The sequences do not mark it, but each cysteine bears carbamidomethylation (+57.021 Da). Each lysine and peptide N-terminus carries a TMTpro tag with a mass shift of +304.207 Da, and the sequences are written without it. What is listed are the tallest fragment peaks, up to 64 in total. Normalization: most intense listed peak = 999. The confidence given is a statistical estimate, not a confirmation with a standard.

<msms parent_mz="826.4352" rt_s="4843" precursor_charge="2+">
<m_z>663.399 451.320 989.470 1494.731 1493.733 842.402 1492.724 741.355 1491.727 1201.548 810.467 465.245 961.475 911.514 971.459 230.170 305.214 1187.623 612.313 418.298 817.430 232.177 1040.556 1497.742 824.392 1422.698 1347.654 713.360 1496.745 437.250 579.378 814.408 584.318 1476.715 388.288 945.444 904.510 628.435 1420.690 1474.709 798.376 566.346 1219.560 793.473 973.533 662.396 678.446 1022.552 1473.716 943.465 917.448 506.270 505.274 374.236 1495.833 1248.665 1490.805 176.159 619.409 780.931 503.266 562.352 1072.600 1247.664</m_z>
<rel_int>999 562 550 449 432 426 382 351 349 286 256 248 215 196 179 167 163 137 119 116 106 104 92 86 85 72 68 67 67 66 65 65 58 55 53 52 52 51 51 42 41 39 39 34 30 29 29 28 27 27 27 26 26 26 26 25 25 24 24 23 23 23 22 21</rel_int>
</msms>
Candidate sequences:
* CFETFPDK (prob. 99%)
Mods: only the fixed ones
Formula: C63[13C]14H116N12[15N]4O21S
Error: -0.9 ppm
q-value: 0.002
Protein: Glycogen phosphorylase, brain form (PYGB, P11216)
Measured neutral mass: 1650.856 Da
Cleavage: one end was not made by the enzyme
Order not fixed by the main ion series: none
What each peak is: 305.21 (intact tag), 437.25 (a1), 451.32 (y1), 465.25 (b1), 566.35 (y2), 584.32 (a2), 612.31 (b2), 663.40 (y3), 713.36 (a3), 741.36 (b3), 810.47 (y4), 814.41 (a4), 817.43 (p-H2O++), 824.39 (b4-H2O), 842.40 (b4), 911.51 (y5), 961.48 (a5), 971.46 (b5-H2O), 989.47 (b5), 1022.55 (y6-H2O), 1040.56 (y6), 1187.62 (y7), 1201.55 (b7)

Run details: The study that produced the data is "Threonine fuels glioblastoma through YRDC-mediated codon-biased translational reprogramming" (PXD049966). The sample analysed here came from Homo sapiens. Cell pellets lysed in NP-40 buffer with protease and phosphatase inhibitors; 50 µg protein trypsin-digested, TMTpro labelled, fractionated, and analysed on an Orbitrap Fusion Lumos with MS2 acquisition. Recorded for this sample: strain: GSC456; material: glioblastoma stem cells; health: glioblastoma; fraction: 04. The proteins were cleaved with trypsin. Instrument: Orbitrap Fusion Lumos, HCD.